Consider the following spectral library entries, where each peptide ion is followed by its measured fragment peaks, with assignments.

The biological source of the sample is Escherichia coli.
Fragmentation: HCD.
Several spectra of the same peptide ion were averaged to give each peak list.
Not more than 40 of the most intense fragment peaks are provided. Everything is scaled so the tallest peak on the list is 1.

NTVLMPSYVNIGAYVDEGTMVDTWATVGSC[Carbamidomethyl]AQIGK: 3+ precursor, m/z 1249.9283
129.102   0.22 [y1-H2O]
130.086   0.08 [y1-NH3]
136.076   0.16 [imm(Y)]
147.113   0.13 [y1]
159.092   0.19 [imm(W)]
186.124   0.08 [y2-H2O]
198.087   0.11 [b2-H2O]
204.134   0.78 [y2]
216.098   0.31 [b2]
287.171   0.15 [a3]
297.156   0.30 [b3-H2O]
315.166   0.76 [b3]
317.218   0.37 [y3]
348.155   0.09 [PSY internal]
353.182   0.07
360.134   0.08 [C[Carbamidomethyl]AQ internal]
410.240   0.09 [b4-H2O]
428.250   0.78 [b4]
445.278   0.13 [y4]
447.225   0.10 [PSYV internal]
466.266   0.08
516.315   0.16 [y5]
541.281   0.17 [b5-H2O]
542.275   0.09 [b5-H2O M+1]
544.242   0.09
559.292   0.19 [b5]
561.268   0.18 [PSYVN internal]
674.355   0.25 [PSYVNI internal]
676.348   0.19 [y6]
763.377   0.30 [y7]
802.399   0.07
820.398   1.00 [y8]
919.467   0.30 [y9]
1020.516   0.40 [y10]
1091.552   0.40 [y11]
1232.620   0.09
1277.626   0.14 [y12]
1279.626   0.12
1378.673   0.08 [y13]
1493.706   0.14 [y14]
Probability correct: 0.99

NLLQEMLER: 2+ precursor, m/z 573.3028
86.097   1.00 [imm(L/I)]
88.040   0.04
120.081   0.03
124.443   0.06
124.452   0.03
124.460   0.03
124.480   0.03
124.503   0.04
143.118   0.04
155.118   0.05
171.113   0.10
175.119   0.11 [y1]
183.113   0.06
199.180   0.08 [LL-CO internal]
200.139   0.32 [a2]
227.175   0.06 [LL internal]
228.134   0.11 [b2]
239.175   0.04
284.197   0.13
285.200   0.13
301.770   0.04
301.792   0.13
341.218   0.05 [b3]
368.229   0.02
385.255   0.03
517.300   0.06
518.296   0.10
548.285   0.04 [y4]
633.325   0.07
634.326   0.09
677.328   0.08 [y5]
746.410   0.07
747.411   0.12
788.363   0.03 [y6-NH3]
805.387   0.14 [y6]
859.492   0.03
860.496   0.07
861.497   0.10
918.470   0.14 [y7]
1031.602   0.08
Probability correct: 0.99